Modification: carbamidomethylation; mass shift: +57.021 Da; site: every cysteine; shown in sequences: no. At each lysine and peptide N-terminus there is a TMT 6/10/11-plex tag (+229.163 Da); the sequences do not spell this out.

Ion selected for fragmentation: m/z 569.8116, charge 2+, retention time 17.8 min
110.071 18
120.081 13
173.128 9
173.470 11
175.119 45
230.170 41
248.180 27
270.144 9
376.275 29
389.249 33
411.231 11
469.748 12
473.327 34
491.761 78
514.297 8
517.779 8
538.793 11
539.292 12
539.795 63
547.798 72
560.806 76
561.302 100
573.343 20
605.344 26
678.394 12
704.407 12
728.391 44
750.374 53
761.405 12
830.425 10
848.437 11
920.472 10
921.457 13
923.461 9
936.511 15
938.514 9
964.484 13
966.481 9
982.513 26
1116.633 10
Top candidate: FHVDLTR and a sodium ion in place of a proton (+21.982 Da), position not fixed by the fragments, 85%
Organism: Chaetomium thermophilum
Assignments:
110.071 18 H immonium
120.081 13 F immonium
173.128 9 ?
173.470 11 ?
175.119 45 y1+
230.170 41 whole tag
248.180 27 ?
270.144 9 ?
376.275 29 ?
389.249 33 y3+
411.231 11 ?
469.748 12 ?
473.327 34 ?
491.761 78 ?
514.297 8 b2+
517.779 8 ?
538.793 11 ?
539.292 12 ?
539.795 63 ?
547.798 72 ?
560.806 76 p-H2O++
561.302 100 p-NH3++
573.343 20 ?
605.344 26 ?
678.394 12 ?
704.407 12 ?
728.391 44 ?
750.374 53 b4+
761.405 12 ?
830.425 10 ?
848.437 11 ?
920.472 10 ?
921.457 13 ?
923.461 9 ?
936.511 15 ?
938.514 9 ?
964.484 13 ?
966.481 9 ?
982.513 26 ?
1116.633 10 ?

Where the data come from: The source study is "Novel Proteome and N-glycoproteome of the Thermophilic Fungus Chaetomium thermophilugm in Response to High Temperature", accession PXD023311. Organism of origin: Thermochaetoides thermophila. Experimental condition: strain: CGMCC 3.17990; material: mycelium; medium: CCM medium; time: 3 days growth; temperature: 30, 50 and 55 °C mixed in one TMT set; fraction: 14. The digest was prepared with trypsin. Tandem mass spectra were obtained on Q Exactive Plus by means of HCD fragmentation.